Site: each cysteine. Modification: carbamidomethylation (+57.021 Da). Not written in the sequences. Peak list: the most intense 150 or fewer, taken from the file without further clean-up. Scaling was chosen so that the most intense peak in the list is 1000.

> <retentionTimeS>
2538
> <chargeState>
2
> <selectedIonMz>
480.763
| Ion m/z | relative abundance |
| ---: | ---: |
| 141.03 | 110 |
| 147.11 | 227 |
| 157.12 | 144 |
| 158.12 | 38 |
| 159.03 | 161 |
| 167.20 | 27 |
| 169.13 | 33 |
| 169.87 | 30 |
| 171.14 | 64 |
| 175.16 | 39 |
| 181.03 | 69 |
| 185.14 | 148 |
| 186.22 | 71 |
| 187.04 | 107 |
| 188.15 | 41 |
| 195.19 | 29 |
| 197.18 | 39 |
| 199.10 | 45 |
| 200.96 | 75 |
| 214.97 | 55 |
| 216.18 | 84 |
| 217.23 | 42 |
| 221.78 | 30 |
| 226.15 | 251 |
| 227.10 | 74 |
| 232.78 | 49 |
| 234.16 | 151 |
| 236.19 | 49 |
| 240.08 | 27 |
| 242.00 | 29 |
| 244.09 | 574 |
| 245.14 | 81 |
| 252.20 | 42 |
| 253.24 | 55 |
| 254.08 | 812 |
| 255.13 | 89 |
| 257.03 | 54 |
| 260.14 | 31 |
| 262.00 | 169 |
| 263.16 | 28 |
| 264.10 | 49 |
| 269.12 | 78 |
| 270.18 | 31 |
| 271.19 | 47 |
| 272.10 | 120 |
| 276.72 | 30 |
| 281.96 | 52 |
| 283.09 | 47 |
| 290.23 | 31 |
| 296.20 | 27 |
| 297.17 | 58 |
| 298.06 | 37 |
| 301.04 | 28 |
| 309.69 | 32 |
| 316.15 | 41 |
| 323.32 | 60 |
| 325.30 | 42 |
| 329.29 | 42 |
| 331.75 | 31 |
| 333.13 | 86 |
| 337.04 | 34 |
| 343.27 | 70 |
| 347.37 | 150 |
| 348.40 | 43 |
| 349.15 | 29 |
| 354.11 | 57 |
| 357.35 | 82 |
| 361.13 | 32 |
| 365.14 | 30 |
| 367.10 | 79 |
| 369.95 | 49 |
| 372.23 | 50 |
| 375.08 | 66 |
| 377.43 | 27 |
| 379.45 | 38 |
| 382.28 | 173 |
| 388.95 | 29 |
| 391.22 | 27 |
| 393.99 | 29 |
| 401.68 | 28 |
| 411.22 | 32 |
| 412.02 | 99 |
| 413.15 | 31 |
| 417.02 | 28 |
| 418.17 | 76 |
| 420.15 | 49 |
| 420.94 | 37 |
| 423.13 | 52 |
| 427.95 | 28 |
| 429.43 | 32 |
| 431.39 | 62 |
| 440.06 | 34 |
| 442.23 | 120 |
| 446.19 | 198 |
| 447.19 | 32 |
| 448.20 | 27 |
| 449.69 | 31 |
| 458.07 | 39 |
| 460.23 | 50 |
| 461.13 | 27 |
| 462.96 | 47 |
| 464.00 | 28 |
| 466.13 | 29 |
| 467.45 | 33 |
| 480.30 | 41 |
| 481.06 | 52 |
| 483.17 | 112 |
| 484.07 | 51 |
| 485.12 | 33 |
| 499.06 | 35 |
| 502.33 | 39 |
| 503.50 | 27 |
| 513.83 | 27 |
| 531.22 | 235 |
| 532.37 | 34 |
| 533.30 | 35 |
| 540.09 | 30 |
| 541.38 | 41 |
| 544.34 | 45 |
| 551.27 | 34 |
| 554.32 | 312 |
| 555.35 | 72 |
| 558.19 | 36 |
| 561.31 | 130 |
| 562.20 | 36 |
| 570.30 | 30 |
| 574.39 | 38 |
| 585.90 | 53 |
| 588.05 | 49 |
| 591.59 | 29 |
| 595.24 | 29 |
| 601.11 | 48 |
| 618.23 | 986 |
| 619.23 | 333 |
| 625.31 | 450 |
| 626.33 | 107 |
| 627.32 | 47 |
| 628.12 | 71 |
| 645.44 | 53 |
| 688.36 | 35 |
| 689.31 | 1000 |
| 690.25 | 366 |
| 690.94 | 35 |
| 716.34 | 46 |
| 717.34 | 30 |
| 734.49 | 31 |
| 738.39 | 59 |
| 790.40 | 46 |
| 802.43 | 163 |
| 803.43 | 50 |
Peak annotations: b2-H2O at 141.03 | y1 at 147.11 | b2 at 159.03 | y2-H2O at 226.15 | y2 or a3 at 244.09 | b3-H2O at 254.08 | b3 at 272.10 | y3 at 357.35 | y5 at 561.31 | y5+i at 562.20 | y6 at 618.23 | y6+i at 619.23 | y7 at 689.31 | y7+i at 690.25 | y8 at 802.43 | y8+i at 803.43
Possible identities:
* GTIAGGM(ox)IPK - 0.99
Formula: C41H73N11O13S
Calculated monoisotopic mass: 959.5110 Da
Protein match: Acetylglutamate kinase (argB, D6GTX9)
Organism: Filifactor alocis
Observed mass: 959.511 Da
Stretches of unproven order: G1-T2, G6-M7, I8-P9

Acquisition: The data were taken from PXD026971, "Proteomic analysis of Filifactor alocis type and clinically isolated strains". Origin (species): Filifactor alocis. The sample: material: cells; medium: fastidious anaerobe agar; time: 3 days; extract: tryptic digest (PreOmics iST). The protease used was trypsin. The fragmentation method was HCD, and the measurements were made on Orbitrap Fusion. Fragment tolerance: 0.5 m/z.